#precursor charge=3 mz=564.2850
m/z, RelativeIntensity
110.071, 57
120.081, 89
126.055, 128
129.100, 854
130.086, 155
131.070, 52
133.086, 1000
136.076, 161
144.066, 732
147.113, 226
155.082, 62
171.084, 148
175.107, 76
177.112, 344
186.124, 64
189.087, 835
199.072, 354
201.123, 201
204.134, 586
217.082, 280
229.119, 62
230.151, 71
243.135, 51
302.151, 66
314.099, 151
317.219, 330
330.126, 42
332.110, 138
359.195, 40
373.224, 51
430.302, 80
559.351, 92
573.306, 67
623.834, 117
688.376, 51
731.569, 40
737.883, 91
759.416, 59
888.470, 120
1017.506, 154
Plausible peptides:
#1 DTDLTKEEAEEILGK, 0.99
Mass error: +1.4 ppm | Cleavages seen: 13 of 14 | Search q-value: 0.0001 | From protein: non-specific serine/threonine protein kinase (PFDSM3638_01835, A0A5C0XTL3) | Position in protein: 204-218 | Precursor neutral mass: 1689.833 Da
Annotated peaks: 130.09: y(1)-NH3+ | 147.11: y(1)+ | 186.12: y(2)-H2O+ | 189.09: a(2)+ | 199.07: b(2)-H2O+ | 201.12: internal DL-CO | 204.13: y(2)+ | 217.08: b(2)+ | 229.12: internal DL | 230.15: internal TK | 243.14: internal EI | 314.10: b(3)-H2O+ | 317.22: y(3)+ | 332.11: b(3)+ | 359.20: internal TKE | 430.30: y(4)+ | 559.35: y(5)+ | 573.31: y(10)++ | 623.83: y(11)++ | 688.38: y(6)+ | 737.88: y(13)++ | 759.42: y(7)+ | 888.47: y(8)+ | 1017.51: y(9)+

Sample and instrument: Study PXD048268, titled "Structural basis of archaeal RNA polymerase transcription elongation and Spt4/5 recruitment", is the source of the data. Species sampled: Pyrococcus furiosus. Experimental condition: material: His-tag affinity eluate from cell lysate; genotype: His-tagged rpoD (RNA polymerase subunit D); treatment: pulldown bait: His-tagged RNA polymerase; time: 12 hours growth; medium: half-strength SME with yeast extract, peptone, pyruvate; setting: 95 °C, anaerobic. Digestion protease: trypsin. The mass spectrometer used for acquisition was Q Exactive HF.